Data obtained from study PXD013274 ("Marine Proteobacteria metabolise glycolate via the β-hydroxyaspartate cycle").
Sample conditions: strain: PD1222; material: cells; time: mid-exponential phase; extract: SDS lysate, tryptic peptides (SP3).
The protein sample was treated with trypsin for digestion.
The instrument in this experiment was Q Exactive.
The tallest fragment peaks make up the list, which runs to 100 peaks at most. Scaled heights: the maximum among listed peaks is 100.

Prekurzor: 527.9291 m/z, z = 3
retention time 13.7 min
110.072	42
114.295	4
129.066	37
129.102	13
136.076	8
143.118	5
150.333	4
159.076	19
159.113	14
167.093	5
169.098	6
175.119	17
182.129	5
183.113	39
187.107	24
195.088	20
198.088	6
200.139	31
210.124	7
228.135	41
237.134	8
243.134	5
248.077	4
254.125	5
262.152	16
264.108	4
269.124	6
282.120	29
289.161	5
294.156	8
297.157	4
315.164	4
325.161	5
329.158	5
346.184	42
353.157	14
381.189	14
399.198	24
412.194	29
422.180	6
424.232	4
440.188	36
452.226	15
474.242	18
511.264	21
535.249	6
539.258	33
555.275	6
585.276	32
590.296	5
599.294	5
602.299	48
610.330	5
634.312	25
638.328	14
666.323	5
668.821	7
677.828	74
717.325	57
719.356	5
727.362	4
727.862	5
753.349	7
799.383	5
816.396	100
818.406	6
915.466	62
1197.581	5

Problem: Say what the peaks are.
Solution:
m/z 110.072: imm H
m/z 129.066: b2
m/z 159.076: int(SA)
m/z 159.113: int(VS-CO)
m/z 167.093: int(GH-CO)
m/z 169.098: int(VS-H2O)
m/z 175.119: y1
m/z 187.107: int(VS)
m/z 195.088: int(GH)
m/z 200.139: a3
m/z 210.124: b3-H2O
m/z 228.135: b3
m/z 237.134: int(HV)
m/z 264.108: int(SGH-H2O)
m/z 282.120: int(SGH)
m/z 289.161: y3
m/z 294.156: int(GHV)
m/z 297.157: b4-H2O
m/z 315.164: b4
m/z 329.158: y4-NH3
m/z 346.184: y4
m/z 353.157: int(ASGH)
m/z 381.189: int(SGHV)
m/z 474.242: y5
m/z 555.275: y11^2+
m/z 585.276: y6-NH3
m/z 602.299: y6
m/z 634.312: y13^2+
m/z 668.821: y14-H2O^2+
m/z 677.828: y14^2+
m/z 717.325: y7
m/z 727.362: y15^2+
m/z 727.862: y15^2+ isotope
m/z 816.396: y8
m/z 915.466: y9

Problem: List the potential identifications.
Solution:
#1 GAVSASGHVVDQQGGGR, probability 0.99

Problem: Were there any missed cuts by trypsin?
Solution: Count: 0.

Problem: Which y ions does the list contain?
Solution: y1, y3, y4, y5, y6, y7, y8, y9, y11, y13, y14 and y15.

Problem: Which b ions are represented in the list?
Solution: b2, b3 and b4.

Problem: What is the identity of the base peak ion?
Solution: It is y8 at m/z 816.396: the last 8 residues (VDQQGGGR), charge 1+.